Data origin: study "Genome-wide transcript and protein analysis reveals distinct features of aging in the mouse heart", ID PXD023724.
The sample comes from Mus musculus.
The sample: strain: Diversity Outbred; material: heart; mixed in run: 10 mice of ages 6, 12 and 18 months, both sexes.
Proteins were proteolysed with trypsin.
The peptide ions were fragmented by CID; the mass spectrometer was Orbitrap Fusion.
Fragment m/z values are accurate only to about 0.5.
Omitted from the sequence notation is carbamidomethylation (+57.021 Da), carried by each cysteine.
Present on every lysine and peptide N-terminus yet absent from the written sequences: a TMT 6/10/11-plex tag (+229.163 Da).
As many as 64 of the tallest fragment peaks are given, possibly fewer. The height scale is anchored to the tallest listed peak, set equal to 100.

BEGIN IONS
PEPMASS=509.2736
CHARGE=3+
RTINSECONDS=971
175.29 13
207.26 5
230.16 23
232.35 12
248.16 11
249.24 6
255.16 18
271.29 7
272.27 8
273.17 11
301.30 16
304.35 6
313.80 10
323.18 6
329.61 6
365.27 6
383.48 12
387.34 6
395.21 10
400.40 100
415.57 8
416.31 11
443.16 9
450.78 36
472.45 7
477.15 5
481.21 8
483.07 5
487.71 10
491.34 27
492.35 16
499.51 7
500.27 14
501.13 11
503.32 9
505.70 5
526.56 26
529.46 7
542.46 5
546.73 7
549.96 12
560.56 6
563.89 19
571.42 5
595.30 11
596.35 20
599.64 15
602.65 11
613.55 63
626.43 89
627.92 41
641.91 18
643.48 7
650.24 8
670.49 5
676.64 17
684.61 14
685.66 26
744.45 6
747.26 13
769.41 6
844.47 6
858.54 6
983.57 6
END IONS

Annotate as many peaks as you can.
175.29 = y(1)+ +R; 272.27 = y(2)+ +P; 400.40 = y(4)+ +AG; 529.46 = y(5)+ +E; 626.43 = y(6)+ +P; 313.80 = y(6)++; 301.30 = b(1)+ +A; 526.56 = b(3)+ +PQ; 744.45 = b(5)+ +SM; 450.78 = b(6)++ +R; 499.51 = b(7)++ +P; 563.89 = b(8)++ +E; 599.64 = b(9)++ +A; 627.92 = b(10)++ +G; 676.64 = b(11)++ +P; 613.55 = y(11)++ or b(4)+

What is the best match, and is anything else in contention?
APQSMRPEAGPR (very strong)

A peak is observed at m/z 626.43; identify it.
Peak m/z 626.43 -> y(6)+: the last 6 residues (PEAGPR), charge 1+.

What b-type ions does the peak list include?
b1, b3, b5, b6, b7, b8, b9, b10 and b11.